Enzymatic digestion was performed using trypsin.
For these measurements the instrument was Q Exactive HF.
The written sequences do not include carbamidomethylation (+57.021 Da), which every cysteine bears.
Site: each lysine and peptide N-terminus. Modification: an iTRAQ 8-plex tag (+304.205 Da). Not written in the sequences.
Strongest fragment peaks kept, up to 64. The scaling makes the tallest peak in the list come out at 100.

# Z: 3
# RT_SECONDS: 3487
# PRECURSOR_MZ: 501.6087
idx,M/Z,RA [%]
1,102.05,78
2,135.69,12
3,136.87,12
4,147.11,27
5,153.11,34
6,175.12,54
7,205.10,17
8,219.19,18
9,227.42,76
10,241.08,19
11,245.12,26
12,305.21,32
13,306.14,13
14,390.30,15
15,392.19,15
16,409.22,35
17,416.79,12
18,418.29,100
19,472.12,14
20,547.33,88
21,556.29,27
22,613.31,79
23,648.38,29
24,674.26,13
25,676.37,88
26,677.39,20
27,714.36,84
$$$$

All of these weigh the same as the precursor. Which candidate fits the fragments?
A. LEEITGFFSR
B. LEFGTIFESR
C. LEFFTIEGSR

Option A, LEEITGFFSR. Matched b and y ion counts: 8 for A, 3 for B and 3 for C.

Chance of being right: 0.99
Assignments: immonium E at 102.05, y1 at 175.12, internal-GF at 205.10, y2-NH3 at 245.12, intact tag at 305.21, internal-TGF at 306.14, a1 at 390.30, y3-NH3 at 392.19, y3 at 409.22, b1 at 418.29, b2 at 547.33, y4 at 556.29, y5 at 613.31, a3 at 648.38, b3 at 676.37, y6 at 714.36